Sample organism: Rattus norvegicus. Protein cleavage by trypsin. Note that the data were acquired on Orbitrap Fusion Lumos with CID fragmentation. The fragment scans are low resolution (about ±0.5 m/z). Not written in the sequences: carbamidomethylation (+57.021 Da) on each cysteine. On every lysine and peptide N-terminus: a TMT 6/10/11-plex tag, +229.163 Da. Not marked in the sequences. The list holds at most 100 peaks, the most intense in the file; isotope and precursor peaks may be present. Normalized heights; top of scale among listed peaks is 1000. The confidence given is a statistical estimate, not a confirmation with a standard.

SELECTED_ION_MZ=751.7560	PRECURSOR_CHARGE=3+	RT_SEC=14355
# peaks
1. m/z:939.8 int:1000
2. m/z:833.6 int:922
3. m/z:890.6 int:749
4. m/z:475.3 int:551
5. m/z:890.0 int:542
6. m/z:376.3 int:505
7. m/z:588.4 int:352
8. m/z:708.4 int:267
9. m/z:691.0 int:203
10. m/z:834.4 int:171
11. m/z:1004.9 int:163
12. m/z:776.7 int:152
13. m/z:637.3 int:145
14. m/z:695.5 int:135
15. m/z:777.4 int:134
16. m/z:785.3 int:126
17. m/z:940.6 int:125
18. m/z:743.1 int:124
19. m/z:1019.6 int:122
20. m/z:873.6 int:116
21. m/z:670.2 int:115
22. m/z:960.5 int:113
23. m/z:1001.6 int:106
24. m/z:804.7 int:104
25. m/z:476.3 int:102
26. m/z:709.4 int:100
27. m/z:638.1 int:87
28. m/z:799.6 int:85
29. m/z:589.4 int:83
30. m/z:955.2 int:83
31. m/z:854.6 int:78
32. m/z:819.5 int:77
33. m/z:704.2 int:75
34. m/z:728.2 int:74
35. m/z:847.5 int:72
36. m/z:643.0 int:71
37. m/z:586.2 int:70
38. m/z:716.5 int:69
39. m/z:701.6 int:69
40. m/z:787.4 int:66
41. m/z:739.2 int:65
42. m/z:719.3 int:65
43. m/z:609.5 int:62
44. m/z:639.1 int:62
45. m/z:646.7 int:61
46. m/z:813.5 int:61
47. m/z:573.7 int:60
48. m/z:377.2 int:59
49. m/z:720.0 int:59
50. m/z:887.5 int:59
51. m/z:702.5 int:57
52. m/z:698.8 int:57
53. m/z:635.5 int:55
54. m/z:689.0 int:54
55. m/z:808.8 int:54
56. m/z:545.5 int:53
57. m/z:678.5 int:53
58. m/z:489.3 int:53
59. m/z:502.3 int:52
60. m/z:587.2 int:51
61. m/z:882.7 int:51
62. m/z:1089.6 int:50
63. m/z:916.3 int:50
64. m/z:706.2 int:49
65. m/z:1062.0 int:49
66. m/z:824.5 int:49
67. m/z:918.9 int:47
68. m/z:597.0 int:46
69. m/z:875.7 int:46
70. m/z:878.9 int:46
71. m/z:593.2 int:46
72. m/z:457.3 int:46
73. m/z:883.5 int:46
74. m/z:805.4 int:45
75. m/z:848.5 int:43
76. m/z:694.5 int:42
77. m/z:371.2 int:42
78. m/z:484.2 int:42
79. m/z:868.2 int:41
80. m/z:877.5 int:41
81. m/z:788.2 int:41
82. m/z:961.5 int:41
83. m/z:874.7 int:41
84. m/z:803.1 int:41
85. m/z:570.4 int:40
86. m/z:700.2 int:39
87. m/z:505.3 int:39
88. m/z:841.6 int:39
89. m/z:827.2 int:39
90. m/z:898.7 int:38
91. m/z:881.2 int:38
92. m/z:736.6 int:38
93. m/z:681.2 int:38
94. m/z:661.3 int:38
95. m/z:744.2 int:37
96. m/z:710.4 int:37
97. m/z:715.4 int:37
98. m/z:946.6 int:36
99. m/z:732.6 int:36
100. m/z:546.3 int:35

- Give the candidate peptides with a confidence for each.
  EMFPIIEQYGDILVK (99%)

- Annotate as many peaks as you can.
  376.3 y1, 475.3 y2, 588.4 y3, 701.6 y4, 873.6 y6, 637.3 b3, 847.5 b5, 960.5 b6, 1089.6 b7, 691.0 b9(2+), 776.7 b11(2+), 833.6 b12(2+), 890.0 b13(2+), 939.8 b14(2+), 1019.6 y7-17, 377.2 y1+i, 476.3 y2+i, 589.4 y3+i, 848.5 b5+i, 874.7 y6+i, 961.5 b6+i

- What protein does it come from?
  Cytochrome P450 3A1 (Cyp3a1, P04800), residues 144 to 158 (shared; other genes: 1).